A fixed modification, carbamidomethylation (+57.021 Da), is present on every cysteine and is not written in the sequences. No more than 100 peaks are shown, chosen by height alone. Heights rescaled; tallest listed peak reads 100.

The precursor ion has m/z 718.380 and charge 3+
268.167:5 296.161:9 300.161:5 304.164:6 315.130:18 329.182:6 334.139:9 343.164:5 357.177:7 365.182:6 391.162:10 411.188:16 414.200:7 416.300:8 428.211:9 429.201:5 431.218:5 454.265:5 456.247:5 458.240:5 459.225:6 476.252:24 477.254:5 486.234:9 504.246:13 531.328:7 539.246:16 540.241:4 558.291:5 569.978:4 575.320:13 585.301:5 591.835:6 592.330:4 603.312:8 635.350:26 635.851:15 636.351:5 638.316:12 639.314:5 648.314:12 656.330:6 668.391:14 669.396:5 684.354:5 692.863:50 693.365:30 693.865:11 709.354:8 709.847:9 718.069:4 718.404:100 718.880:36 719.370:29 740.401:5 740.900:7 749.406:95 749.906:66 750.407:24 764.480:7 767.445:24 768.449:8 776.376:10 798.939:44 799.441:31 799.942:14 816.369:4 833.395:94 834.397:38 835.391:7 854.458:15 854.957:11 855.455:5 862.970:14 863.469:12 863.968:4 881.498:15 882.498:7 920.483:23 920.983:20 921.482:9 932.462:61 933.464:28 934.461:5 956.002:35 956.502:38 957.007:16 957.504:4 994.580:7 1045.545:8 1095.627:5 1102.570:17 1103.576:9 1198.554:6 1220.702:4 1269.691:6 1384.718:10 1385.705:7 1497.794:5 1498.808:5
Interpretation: ELADQVIDSSTLNVHDLKR
Posterior probability: 0.99
Explained intensity: 57% | Cleavages seen: 15 of 18 | From protein: Nucleotide-binding protein MXAN_6564 (MXAN_6564, Q1CY37)
Identified fragments: 749.406 is y13^2; 749.906 is y13^2+i; 692.863 is y12^2; 798.939 is y14^2; 956.502 is y17^2+i; 956.002 is y17^2; 799.441 is y14^2+i; 693.365 is y12^2+i; 635.350 is y11^2; 750.407 is y13^2+2i; 767.445 is y6; 920.483 is y16^2; 920.983 is y16^2+i; 315.130 is int. ADQ; 411.188 is b4-H2O; 539.246 is b5-H2O; 957.007 is y17^2+2i; 635.851 is y11^2+i; 881.498 is y7; 854.458 is y15-NH3^2; 799.942 is y14^2+2i; 862.970 is y15^2; 668.391 is y5; 638.316 is b6-H2O; 863.469 is y15^2+i; 693.865 is y12^2+2i; 854.957 is y15-NH3^2+i; 1384.718 is y12; 428.211 is int. LADQ; 921.482 is y16^2+2i; 296.161 is b3-H2O; 768.449 is y6+i; 416.300 is y3; 994.580 is y8; 740.900 is y13-NH3^2; 531.328 is y4; 414.200 is int. ADQV; 882.498 is y7+i; 1269.691 is y11; 656.330 is b6; 591.835 is y10^2; 329.182 is int. TLN; 740.401 is y13-H2O^2; 1498.808 is y13+i; 684.354 is y12-NH3^2; 343.164 is int. DQV; 1497.794 is y13; 1095.627 is y9; 456.247 is int. DQVI; 639.314 is b6-H2O+i; 636.351 is y11^2+2i; 429.201 is b4; 855.455 is y15-NH3^2+2i; 669.396 is y5+i; 957.504 is y17^2+3i; 863.968 is y15^2+2i

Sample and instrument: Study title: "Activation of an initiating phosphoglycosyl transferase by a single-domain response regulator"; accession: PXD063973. The sample comes from Myxococcus xanthus DK 1622. Conditions of this sample: strain: DK1622 background; material: cells. Enzymatic digestion was performed using trypsin. Spectra were acquired by HCD fragmentation; the instrument was Orbitrap Exploris 480.